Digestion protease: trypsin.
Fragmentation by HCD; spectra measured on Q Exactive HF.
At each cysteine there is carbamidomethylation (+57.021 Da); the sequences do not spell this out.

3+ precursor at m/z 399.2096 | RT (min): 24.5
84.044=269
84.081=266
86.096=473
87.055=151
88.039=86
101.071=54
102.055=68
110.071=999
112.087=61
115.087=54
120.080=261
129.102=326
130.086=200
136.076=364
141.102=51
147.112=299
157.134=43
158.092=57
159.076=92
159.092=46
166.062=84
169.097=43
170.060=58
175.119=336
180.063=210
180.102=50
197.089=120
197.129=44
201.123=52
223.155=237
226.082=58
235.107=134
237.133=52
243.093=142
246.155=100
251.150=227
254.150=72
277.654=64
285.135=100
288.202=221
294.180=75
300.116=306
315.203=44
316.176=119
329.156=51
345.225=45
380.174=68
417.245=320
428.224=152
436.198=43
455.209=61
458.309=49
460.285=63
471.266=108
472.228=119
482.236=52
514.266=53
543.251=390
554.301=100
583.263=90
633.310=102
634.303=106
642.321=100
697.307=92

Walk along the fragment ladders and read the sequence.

Precursor m/z = 399.2096, charge = 3+, neutral mass = 1194.607 Da.

Beginning at water plus a proton (19.018), read the y ions from the C-terminus:
y1 175.119: +156.101 = R
y2 288.202: +113.083 = L/I
y3 417.245: +129.043 = E
y4 554.301: +137.056 = H
Going from the last y ion to the whole peptide (MH+): 641.31 = an unread stretch

Take a proton (1.007) as the start and read the b series from the N-terminus:
b ion 329.156: +328.149 = an unread stretch
b ion 428.224: +99.068 = V
b ion 543.251: +115.027 = D
b ion 642.321: +99.070 = V

Partial sequence: <328.149>VDVHELR. I and L are not distinguished.

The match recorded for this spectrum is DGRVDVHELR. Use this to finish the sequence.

DGR accounts for the 328.149 gap (calc. 328.150).
Peptide mass: 1194.611 Da (calculated).

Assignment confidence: near certain, 99%
Fragment matches: Imm-E-H2O = 84.044; Imm-L/I = 86.096; a1 = 88.039; Imm-E = 102.055; Imm-H = 110.071; Imm-R-NH3 = 112.087; y1-NH3 = 158.092; y1 = 175.119; y4(2+) = 277.654; y2 = 288.202; b3 = 329.156; y3 = 417.245; b4 = 428.224; b5 = 543.251; y4 = 554.301; b6 = 642.321